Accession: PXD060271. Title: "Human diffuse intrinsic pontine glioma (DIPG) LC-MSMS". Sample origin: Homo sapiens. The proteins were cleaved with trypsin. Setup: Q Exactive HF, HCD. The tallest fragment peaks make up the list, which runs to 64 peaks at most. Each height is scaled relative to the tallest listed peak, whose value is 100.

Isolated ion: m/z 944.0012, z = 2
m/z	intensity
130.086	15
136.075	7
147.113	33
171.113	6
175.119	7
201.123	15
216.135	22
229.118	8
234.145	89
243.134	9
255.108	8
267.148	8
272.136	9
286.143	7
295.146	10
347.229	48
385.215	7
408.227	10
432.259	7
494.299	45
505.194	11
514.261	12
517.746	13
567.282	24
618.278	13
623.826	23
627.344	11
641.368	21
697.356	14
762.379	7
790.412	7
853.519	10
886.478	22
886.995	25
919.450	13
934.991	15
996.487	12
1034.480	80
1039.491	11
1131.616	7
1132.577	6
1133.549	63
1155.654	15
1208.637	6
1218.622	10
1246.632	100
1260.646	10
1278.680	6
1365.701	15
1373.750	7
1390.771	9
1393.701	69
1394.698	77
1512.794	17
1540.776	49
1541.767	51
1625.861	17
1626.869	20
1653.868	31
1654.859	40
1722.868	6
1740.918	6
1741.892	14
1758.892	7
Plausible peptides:
* DRLEIYEDVLFFLSK [secure, 99%]
Elemental formula: C89H135N19O26
Precursor mass error: +2.8 ppm
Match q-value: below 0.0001
Protein match: Pre-mRNA-processing factor 40 homolog A (PRPF40A, O75400)
Observed mass: 1885.988 Da
Residues the ladder does not order: none
Annotated peaks:
y1-NH3: 130.086
Y immonium: 136.075
y1: 147.113
int. LS: 201.123
y2-H2O: 216.135
y2: 234.145
int. LE: 243.134
b2-NH3: 255.108
int. FF-CO: 267.148
b2: 272.136
int. FF: 295.146
y3: 347.229
b3: 385.215
int. LFF: 408.227
y4: 494.299
b4: 514.261
b8²⁺: 517.746
b9²⁺: 567.282
b10²⁺: 623.826
b5: 627.344
y5: 641.368
b11²⁺: 697.356
b12-NH3²⁺: 762.379
b6: 790.412
y7: 853.519
y14²⁺: 886.478
b7: 919.450
parent-H2O²⁺: 934.991
b8: 1034.480
b9: 1133.549
b10: 1246.632
y10: 1260.646
a11: 1365.701
y11: 1373.750
b11: 1393.701
b11+i: 1394.698
b12: 1540.776
b12+i: 1541.767
a13: 1625.861
a13+i: 1626.869
b13: 1653.868
b13+i: 1654.859
b14-H2O: 1722.868
b14: 1740.918